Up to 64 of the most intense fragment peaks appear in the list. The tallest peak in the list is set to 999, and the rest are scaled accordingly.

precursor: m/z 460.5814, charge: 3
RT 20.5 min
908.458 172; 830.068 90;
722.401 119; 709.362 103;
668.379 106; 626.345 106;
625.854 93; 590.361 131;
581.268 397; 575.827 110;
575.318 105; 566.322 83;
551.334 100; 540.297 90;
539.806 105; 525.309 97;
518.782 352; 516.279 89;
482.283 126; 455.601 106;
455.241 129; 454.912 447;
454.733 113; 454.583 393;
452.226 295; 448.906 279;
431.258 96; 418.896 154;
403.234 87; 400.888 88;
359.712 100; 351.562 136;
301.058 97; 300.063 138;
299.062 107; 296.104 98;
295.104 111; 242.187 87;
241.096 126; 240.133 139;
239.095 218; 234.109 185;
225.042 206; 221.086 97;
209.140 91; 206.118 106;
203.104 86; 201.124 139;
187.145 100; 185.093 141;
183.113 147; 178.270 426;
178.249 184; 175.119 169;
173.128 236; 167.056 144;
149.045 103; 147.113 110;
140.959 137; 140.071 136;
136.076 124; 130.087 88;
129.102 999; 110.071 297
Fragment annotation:
m/z 175.119: y1 +R
m/z 452.226: y3 +NY
m/z 581.268: y4 +E
m/z 709.362: y5 +K
m/z 908.458: y7 +AQ
m/z 454.733: y7(2+)
m/z 518.782: y8(2+) +K
m/z 575.318: y9(2+) +L
m/z 566.322: y9-H2O(2+)
m/z 203.104: a2
m/z 136.076: imm Y
Ranked matches:
* ETLKAQKENYR [99%]
Mods: none
Calculated monoisotopic mass: 1378.7205 Da
Mass error: +1.4 ppm
Bond coverage: 7 of 10
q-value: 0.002
Source protein: Oxysterol-binding protein-related protein 5 (OSBPL5, Q9H0X9)
Neutral mass: 1378.722 Da

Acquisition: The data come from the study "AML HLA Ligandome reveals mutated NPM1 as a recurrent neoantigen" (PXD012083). Sample organism: Homo sapiens. Experimental condition: clinical group: acute myeloid leukemia; extract: HLA-bound peptides (immunoprecipitation). The samples were not digested with a protease. The experiment used HCD for fragmentation.